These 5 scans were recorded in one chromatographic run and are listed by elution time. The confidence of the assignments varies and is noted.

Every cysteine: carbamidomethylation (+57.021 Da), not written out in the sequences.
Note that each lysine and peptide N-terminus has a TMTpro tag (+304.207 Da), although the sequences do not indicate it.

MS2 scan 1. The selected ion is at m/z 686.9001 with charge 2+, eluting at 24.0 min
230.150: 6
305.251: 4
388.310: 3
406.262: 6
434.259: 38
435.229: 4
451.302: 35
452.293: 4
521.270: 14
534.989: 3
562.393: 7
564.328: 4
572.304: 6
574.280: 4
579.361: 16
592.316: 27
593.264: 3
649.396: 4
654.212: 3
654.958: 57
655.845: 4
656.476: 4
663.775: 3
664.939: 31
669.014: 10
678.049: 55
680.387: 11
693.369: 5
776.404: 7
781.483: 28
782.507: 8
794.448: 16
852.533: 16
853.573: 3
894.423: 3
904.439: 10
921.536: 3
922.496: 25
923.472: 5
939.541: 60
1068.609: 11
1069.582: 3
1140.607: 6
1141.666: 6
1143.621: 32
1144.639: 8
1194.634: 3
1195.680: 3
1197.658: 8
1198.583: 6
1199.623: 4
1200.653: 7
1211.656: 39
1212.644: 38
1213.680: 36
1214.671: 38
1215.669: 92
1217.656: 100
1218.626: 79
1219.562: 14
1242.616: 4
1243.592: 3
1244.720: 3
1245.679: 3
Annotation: 406.262: a1; 434.259: b1; 564.328: a3; 579.361: y2; 592.316: b3; 693.369: b4; 776.404: b5-H2O; 781.483: y4; 794.448: b5; 921.536: y6-H2O; 922.496: y6-NH3; 939.541: y6
Call: EASTTKQ
Posterior probability: 70%
Competing matches: other (confidence 30%)

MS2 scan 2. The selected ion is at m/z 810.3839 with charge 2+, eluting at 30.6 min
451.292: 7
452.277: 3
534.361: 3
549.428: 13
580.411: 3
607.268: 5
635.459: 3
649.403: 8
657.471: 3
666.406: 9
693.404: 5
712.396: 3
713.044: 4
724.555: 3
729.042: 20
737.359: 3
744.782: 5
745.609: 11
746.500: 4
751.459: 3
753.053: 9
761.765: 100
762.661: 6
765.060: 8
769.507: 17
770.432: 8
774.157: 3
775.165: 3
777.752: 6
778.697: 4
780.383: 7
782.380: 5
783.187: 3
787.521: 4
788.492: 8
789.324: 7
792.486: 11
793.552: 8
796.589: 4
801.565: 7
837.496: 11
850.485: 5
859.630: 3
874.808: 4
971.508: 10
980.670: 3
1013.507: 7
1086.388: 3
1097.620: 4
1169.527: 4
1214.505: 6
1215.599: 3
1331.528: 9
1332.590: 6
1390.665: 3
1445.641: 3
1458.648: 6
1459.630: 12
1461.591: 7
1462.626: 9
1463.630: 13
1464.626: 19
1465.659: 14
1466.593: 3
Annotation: 607.268: y5; 737.359: b4; 1013.507: b6; 1214.505: y10; 1445.641: b10
Call: TGNCLYGNTCR
Posterior probability: 90%

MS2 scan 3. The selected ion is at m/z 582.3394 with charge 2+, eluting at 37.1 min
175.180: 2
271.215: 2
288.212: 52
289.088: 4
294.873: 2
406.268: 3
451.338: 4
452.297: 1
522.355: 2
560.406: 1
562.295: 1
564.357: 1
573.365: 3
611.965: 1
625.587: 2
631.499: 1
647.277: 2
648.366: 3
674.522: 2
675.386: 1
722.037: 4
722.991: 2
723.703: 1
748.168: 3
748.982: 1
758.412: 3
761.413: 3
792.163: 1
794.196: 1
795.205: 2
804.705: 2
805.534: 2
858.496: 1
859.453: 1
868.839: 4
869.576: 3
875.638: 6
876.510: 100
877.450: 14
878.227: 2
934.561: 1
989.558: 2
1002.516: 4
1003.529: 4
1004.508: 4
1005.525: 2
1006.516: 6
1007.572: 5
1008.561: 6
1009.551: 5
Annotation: 288.212: y2; 406.268: b1; 648.366: b5; 758.412: y8; 858.496: b7-H2O; 989.558: b8
Call: TGGGALDLR
Posterior probability: 99%

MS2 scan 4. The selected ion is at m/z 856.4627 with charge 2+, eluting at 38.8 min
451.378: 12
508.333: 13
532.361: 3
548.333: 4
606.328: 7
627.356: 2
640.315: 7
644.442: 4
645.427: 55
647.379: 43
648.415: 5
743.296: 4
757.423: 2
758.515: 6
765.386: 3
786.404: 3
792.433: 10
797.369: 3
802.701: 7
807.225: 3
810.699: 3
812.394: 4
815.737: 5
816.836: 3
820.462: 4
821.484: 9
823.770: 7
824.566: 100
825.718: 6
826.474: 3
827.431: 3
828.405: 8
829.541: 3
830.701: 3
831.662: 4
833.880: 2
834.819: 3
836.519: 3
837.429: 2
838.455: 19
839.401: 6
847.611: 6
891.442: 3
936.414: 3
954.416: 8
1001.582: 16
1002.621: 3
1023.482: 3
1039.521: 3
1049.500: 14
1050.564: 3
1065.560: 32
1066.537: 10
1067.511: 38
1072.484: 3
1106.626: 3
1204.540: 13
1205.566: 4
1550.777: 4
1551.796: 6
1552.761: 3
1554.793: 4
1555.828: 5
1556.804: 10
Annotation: 645.427: y3; 758.515: y4; 936.414: b6-H2O; 954.416: b6; 1001.582: y6-H2O; 1039.521: a7; 1049.500: b7-H2O; 1067.511: b7; 1106.626: y7
Call: DADSCTIPPK
Posterior probability: 90%

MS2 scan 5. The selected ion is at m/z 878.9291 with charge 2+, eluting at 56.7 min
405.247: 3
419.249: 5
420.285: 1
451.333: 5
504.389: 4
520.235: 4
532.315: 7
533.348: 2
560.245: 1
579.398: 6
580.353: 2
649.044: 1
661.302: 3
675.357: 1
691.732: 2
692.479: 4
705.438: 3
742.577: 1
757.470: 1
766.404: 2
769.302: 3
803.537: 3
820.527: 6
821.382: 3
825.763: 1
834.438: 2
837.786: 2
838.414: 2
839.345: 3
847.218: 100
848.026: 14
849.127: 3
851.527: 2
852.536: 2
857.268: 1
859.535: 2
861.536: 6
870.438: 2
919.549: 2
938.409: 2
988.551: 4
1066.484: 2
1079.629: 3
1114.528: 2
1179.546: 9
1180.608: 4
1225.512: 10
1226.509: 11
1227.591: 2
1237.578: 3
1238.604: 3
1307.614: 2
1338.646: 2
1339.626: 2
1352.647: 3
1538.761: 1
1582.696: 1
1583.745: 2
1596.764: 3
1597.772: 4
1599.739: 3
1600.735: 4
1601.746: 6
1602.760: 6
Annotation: 419.249: b1; 520.235: y4; 661.302: y11-NH3^2+; 757.470: b4; 870.438: prec-NH3^2+; 1225.512: y10; 1226.509: y10 isotope; 1237.578: b8; 1338.646: y11; 1352.647: b9; 1582.696: b11
Call: NIPQMSFDDTER
Posterior probability: 90%

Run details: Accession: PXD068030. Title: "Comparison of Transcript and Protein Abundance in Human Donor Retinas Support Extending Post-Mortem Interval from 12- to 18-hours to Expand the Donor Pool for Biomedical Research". organism=Homo sapiens. Sample details: material: retina (macular punch inferior to fovea); mixed in multiplex: post-mortem interval 12 h and 18 h, 7 donors; fraction: high pH fraction 21% acetonitrile. The sample was digested using trypsin. Which instrument and fragmentation? Orbitrap Eclipse and CID.